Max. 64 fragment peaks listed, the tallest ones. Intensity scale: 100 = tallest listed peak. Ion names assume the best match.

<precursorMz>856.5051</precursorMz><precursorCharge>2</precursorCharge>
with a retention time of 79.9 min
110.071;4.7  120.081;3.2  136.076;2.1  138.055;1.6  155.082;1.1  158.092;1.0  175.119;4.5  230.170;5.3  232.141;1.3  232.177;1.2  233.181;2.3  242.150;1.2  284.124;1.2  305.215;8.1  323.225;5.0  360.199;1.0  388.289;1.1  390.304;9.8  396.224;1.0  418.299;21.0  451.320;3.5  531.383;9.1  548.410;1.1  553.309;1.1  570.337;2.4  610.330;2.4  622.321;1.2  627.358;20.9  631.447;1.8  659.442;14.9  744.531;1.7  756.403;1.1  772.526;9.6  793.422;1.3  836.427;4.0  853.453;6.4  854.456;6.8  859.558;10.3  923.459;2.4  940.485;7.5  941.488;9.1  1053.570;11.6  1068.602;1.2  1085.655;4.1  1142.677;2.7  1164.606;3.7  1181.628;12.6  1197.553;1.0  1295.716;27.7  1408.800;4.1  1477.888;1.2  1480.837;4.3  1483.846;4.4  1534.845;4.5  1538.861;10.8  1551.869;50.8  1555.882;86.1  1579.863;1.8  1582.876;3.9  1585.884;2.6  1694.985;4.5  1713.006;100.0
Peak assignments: b(1) at 418.299 | y(6) at 627.358 | b(3) at 659.442 | y(11) at 1181.628 | y(10) at 1053.570 | b(5) at 859.558 | a(1) at 390.304 | b(4) at 772.526 | b(2) at 531.383 | intact tag at 305.215 | y(9) at 940.485 | y(8)+i at 854.456 | y(8) at 853.453 | y(1) at 175.119 | b(7) at 1085.655 | y(8)-NH3 at 836.427 | y(11)-NH3 at 1164.606 | b(8) at 1142.677 | y(6)-NH3 at 610.330 | y(5) at 570.337 | y(9)-NH3 at 923.459 | a(3) at 631.447 | a(4) at 744.531 | y(2) at 232.141 | internal-PEGPLQ at 622.321 | internal-PEG at 284.124 | y(5)-NH3 at 553.309 | y(7) at 756.403 | y(1)-NH3 at 158.092 | y(3) at 360.199 | internal-GPLQ at 396.224
Candidate: [+304.2071]-ILQISPEGPLQGR
Certainty: firm
Mods: a TMTpro tag on the N-terminus; Precursor mass error: +0.2 ppm; Protein: Dedicator of cytokinesis 10 (Dock10, A0ABK0KZN9); Location: 301-313; Order taken from the database: P9-L10

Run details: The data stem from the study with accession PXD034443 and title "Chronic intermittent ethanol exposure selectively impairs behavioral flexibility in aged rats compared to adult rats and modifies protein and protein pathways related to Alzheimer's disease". Sample species: Rattus norvegicus. Sample conditions: material: hippocampus; time: young adult (8 weeks old at start); tmt mix: ethanol gavage and water gavage rats; fraction: 12. The protease here was trypsin. Instrument used: Q Exactive HF.